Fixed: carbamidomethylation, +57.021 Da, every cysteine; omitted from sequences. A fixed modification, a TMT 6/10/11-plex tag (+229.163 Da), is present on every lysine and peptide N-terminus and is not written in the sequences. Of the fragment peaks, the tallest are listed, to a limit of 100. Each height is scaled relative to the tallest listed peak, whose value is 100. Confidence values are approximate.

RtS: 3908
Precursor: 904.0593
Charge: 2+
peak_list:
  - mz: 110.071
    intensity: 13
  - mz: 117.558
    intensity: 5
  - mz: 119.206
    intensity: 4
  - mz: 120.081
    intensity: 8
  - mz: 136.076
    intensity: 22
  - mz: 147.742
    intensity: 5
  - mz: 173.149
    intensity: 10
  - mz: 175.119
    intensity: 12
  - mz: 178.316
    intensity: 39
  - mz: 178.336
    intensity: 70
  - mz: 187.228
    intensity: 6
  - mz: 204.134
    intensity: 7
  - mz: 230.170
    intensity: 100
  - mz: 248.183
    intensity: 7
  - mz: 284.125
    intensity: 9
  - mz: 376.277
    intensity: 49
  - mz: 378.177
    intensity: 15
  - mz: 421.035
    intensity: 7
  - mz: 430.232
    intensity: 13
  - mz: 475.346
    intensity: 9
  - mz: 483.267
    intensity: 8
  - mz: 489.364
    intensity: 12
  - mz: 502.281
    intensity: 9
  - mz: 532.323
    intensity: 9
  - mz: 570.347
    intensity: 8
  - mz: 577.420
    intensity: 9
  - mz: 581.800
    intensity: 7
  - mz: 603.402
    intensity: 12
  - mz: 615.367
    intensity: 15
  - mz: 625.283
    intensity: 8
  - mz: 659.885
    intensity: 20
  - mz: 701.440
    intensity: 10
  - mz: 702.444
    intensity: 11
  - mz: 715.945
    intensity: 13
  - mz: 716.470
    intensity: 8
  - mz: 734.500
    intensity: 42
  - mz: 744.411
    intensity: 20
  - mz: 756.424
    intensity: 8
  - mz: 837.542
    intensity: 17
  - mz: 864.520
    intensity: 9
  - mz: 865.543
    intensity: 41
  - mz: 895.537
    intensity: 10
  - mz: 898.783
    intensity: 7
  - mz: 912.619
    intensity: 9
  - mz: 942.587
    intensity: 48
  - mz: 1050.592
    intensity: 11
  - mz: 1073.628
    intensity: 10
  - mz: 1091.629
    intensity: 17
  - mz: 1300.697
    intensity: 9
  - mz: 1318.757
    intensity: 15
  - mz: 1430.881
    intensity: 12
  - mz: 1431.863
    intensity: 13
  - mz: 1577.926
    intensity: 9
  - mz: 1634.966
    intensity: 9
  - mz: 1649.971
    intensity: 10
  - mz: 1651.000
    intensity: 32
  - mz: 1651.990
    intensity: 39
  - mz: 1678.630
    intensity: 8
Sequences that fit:
1. FKMPEINIK - 99%
Theoretical neutral mass: 1806.1046 Da
Bond coverage: 7 of 8
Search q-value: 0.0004
Source protein: Neuroblast differentiation-associated protein AHNAK (AHNAK, Q09666)
Protein positions: 4837-4845
Organism: Homo sapiens
Residues the ladder does not order: P4-E5
Marked peaks: immonium F at 120.081, whole tag at 230.170, y1 at 376.277, y2 at 489.364, y3 at 603.402, b7^2+ at 659.885, y8^2+ at 715.945, b2 at 734.500, a3 at 837.542, b3 at 865.543, p-NH3^2+ at 895.537, y6 at 942.587, y7 at 1073.628, b5 at 1091.629, b7 at 1318.757, y8 at 1430.881, b8 at 1431.863

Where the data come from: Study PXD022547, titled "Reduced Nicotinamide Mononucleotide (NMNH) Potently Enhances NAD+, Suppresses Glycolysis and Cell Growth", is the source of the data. Taxon: Homo sapiens. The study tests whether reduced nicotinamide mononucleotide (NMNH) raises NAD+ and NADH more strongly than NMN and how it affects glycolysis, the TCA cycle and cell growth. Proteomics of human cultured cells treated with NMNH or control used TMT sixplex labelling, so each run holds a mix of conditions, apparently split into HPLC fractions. The sample: material: cultured cells. For digestion, trypsin was used. The measurements used Orbitrap Fusion Lumos as the mass spectrometer and HCD for fragmentation.